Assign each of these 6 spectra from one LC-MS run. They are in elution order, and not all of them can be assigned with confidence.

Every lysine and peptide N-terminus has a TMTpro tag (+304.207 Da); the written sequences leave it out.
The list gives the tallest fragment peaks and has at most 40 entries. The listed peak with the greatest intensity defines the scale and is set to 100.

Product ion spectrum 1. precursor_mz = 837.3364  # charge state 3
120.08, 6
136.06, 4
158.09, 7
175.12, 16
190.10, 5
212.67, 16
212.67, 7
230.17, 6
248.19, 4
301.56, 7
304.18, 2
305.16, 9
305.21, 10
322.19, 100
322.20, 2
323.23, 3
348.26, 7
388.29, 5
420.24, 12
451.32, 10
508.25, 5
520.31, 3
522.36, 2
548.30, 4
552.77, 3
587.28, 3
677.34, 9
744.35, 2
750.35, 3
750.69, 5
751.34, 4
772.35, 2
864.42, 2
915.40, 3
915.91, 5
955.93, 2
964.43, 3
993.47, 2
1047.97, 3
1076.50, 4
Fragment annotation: 175.12 [y1+ +R], 322.19 [y2+ +F], 508.25 [y4+ +AD], 751.34 [y6+ +NE], 864.42 [y7+ +I], 993.47 [y8+ +E], 420.24 [b1+ +D], 548.30 [b3+ +GA], 677.34 [b4+ +E], 158.09 [y1-NH3+], 304.18 [y2-H2O+], 305.16 [y2-NH3+], 1076.50 [y9-CH4SO+], 552.77 [b8-H3PO4++], 520.31 [a3+], 120.08 [immonium F], 305.21 [cleaved tag]
Rank 1: DGAES(+79.97)SRDS(+79.97)M(+15.99)EINEADFR as its M+1 isotope
Probability correct: 45%
Other candidates: DGAESS(+79.97)RDS(+79.97)M(+15.99)EINEADFR as its M+1 isotope (45%); DGAES(+79.97)S(+79.97)RDSM(+15.99)EINEADFR as its M+1 isotope (5%)
The peaks do not settle the modification site.
From protein: Brefeldin A-inhibited guanine nucleotide-exchange protein 3 (Arfgef3, Q3UGY8)

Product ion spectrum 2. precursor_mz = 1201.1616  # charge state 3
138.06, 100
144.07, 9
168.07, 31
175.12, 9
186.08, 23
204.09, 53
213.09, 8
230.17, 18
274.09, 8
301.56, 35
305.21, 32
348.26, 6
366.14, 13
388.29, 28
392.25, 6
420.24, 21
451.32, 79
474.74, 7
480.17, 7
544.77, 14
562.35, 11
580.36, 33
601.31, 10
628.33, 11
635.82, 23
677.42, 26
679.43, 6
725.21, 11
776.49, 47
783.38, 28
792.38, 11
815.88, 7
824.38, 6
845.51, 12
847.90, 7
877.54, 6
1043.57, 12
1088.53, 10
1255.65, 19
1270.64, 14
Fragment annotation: 451.32 [y1+ +K], 580.36 [y2+ +E], 679.43 [y3+ +V], 776.49 [y4+ +P], 420.24 [b1+ +D], 792.38 [b4+ +ENE], 474.74 [b5++ +R], 562.35 [y2-H2O+], 845.51 [y5-H3PO4+], 1088.53 [b7-H3PO4+], 544.77 [b7-H3PO4++], 601.31 [b8-H3PO4++], 392.25 [a1+], 305.21 [cleaved tag]
Rank 1: DENERAS(+79.97)LS(+79.97)PM(+15.99)DEPVPDS(+79.97)ES(+79.97)PVEK
Probability correct: 90%
Mods: phosphorylation on S7, phosphorylation on S9, oxidation on M11, phosphorylation on S18 and phosphorylation on S20 | Chemical formula: C125[13C]14H227N31[15N]4O65P4S | Calculated monoisotopic mass: 3600.4556 Da | Share of listed intensity explained: 37% | From protein: Microtubule-associated protein 1B (Map1b, P14873)

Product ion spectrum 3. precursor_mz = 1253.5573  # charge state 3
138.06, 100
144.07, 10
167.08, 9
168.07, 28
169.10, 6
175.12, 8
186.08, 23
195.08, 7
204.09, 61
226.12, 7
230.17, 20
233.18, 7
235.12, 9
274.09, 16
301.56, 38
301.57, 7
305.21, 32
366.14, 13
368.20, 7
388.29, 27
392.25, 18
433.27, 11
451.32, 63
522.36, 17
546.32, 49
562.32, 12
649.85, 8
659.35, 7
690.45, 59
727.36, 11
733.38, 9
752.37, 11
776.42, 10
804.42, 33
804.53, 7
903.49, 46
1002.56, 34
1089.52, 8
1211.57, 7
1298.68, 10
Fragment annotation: no ion series assigned
Rank 1: none found

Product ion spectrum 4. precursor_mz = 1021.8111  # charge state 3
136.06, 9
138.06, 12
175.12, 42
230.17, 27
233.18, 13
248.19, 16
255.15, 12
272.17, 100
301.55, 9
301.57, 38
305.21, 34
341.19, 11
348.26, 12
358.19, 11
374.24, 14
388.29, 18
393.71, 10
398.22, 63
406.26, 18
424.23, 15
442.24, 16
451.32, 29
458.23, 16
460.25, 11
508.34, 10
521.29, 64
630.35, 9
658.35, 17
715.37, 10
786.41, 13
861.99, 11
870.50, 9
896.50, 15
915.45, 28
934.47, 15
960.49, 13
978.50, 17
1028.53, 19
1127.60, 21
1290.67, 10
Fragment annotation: 175.12 [y1+ +R], 272.17 [y2+ +P], 406.26 [b1+ +T], 521.29 [b2+ +D], 658.35 [b3+ +H], 715.37 [b4+ +G], 358.19 [b4++], 786.41 [b5+ +A], 393.71 [b5++], 915.45 [b6+ +E], 458.23 [b6++], 1028.53 [b7+ +I], 1127.60 [b8+ +V], 1290.67 [b9+ +Y], 861.99 [b10++ +K], 255.15 [y2-NH3+], 341.19 [y3-H3PO4+], 442.24 [y4-H3PO4+], 896.50 [b11-H3PO4++], 630.35 [a3+], 305.21 [cleaved tag]
Rank 1: TDHGAEIVYKS(+79.97)PVVS(+79.97)GDTS(+79.97)PR
Probability correct: 95%
Mods: phosphorylation on S11, phosphorylation on S15 and phosphorylation on S19 | Chemical formula: C111[13C]14H204N29[15N]4O49P3 | Calculated monoisotopic mass: 3062.4050 Da | Share of listed intensity explained: 58% | From protein: Microtubule-associated protein tau (Mapt, P10637)

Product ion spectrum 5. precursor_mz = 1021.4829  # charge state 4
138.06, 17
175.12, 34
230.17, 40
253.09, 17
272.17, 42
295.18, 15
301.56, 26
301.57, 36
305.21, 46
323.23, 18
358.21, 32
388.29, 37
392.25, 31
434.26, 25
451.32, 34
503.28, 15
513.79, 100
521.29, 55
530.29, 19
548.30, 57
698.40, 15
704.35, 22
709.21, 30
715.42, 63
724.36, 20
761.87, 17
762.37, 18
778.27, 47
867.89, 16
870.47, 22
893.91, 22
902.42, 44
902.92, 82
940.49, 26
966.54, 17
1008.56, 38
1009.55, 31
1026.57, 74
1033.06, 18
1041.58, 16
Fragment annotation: 175.12 [y1+ +R], 272.17 [y2+ +P], 715.42 [y6+], 358.21 [y6++], 1026.57 [y9+ +PVD], 513.79 [y9++], 704.35 [y12++ +EHD], 761.87 [y13++ +D], 392.25 [b1+ +S], 698.40 [y6-NH3+], 1008.56 [y9-H2O+], 1009.55 [y9-NH3+], 902.42 [y16-H3PO4++], 548.30 [b3-H3PO4+], 940.49 [b11-NH3++], 1041.58 [b14-H3PO4++], 253.09 [HD internal], 305.21 [cleaved tag], 762.37 [y13++ iso1], 902.92 [y16-H3PO4++ iso1]
Rank 1: SSS(+79.97)PTSHWKPLAPDPS(+79.97)DDEHDPVDSISRPR as its M+2 isotope
Probability correct: 60%
Other candidates: SS(+79.97)SPTSHWKPLAPDPS(+79.97)DDEHDPVDSISRPR as its M+2 isotope (15%); SSS(+79.97)PTS(+79.97)HWKPLAPDPSDDEHDPVDSISRPR as its M+2 isotope (5%)
The peaks do not settle the modification site.

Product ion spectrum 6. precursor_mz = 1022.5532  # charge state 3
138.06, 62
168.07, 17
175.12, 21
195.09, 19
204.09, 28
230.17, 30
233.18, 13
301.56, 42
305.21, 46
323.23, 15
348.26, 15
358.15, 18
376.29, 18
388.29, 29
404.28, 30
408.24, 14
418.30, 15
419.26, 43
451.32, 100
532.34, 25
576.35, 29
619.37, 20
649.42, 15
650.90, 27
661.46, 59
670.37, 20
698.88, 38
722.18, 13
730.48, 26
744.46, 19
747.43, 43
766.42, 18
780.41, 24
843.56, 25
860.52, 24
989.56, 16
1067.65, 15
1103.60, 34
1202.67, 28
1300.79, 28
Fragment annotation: 451.32 [y1+ +K], 661.46 [y3+ +PL], 419.26 [b1+ +N], 532.34 [b2+ +L], 619.37 [b3+ +S], 747.43 [b4+ +Q], 860.52 [b5+ +I], 989.56 [b6+ +E], 1103.60 [b7+ +N], 1202.67 [b8+ +V], 670.37 [b9++ +H], 698.88 [b10++ +G], 780.41 [b11++ +Y], 730.48 [y4-H3PO4+], 843.56 [y5-H3PO4+], 1067.65 [y7-H3PO4+], 195.09 [HG internal], 358.15 [HGY internal], 305.21 [cleaved tag]
Rank 1: NLSQIENVHGYVLQSHIS(+79.97)PLK as its M+1 isotope
Probability correct: 99%
Mods: phosphorylation on S18 | Chemical formula: C122[13C]14H221N32[15N]4O41P | Calculated monoisotopic mass: 3063.6404 Da | Share of listed intensity explained: 56% | From protein: Disks large homolog 2 (Dlg2, Q91XM9)

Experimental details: Sample source (organism): Mus musculus. Sample conditions: material: brain. The peptides result from digestion with trypsin. Measured on Q Exactive HF (HCD).